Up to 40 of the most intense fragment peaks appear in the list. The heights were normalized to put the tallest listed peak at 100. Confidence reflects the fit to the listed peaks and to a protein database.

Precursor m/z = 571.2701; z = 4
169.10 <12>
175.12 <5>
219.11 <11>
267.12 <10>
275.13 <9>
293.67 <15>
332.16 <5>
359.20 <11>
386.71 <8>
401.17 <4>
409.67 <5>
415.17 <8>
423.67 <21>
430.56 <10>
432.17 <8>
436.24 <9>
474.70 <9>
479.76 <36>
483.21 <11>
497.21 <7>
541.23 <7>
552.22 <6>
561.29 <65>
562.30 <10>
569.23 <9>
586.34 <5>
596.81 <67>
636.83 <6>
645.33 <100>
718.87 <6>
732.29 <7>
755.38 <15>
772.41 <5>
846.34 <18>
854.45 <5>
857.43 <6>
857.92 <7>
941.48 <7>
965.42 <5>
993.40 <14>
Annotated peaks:
mz,ion
645.33,y12^2
596.81,y11^2
561.29,y10^2
479.76,y9^2
423.67,b6^2
846.34,b6
755.38,y7-17
293.67,y5^2
993.40,b7
169.10,int(PA)
359.20,y3
430.56,y12^3
267.12,a2
436.24,y8^2
275.13,int(HH)
569.23,b4
432.17,b3
386.71,y7^2
732.29,b5
497.21,b7^2
541.23,a4
941.48,y9-17
857.92,y15^2+i
718.87,y13^2
636.83,y12-17^2
857.43,y15^2
175.12,y1
586.34,y5
332.16,int(PAY)
965.42,a7
772.41,y7
854.45,y8-17
Candidate: YMHHYNFPAYSVGEARPSR (confident, 99%)
Theoretical neutral mass: 2281.0487 Da; Mass error: +1.1 ppm; Matched intensity: 89%

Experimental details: The sample derives from Clostridioides difficile 630. Sample details: strain: 630; material: cell lysate; extract: RNA-bait pull-down eluate (streptavidin beads). Digested with trypsin. The instrument was Orbitrap Fusion, and the fragmentation method was HCD.